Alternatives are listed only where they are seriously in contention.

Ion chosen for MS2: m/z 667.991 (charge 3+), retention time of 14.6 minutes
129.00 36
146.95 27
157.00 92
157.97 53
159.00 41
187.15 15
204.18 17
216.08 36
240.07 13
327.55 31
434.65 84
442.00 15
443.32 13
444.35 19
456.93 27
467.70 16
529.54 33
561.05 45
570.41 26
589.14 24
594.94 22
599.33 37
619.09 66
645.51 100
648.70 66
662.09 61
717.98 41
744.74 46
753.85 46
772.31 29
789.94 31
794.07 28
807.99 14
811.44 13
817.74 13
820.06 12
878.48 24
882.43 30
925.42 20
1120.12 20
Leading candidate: RPQANSVESEQKEEWGK
Confidence: good
PTMs: none
Share of listed intensity explained: 17%
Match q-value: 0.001
Observed mass: 2000.951 Da
Interpreted peaks:
mz,ion
204.18,y2
648.70,y5
561.05,y9^2
882.43,b8
442.00,b8^2
662.09,parent-H2O^3

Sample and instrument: Taxon: Mus musculus. Proteins were subjected to digestion with trypsin. Instrument used: Orbitrap Fusion. Fragmentation used: HCD. Fragment masses are of low resolution, good to about 0.5 m/z.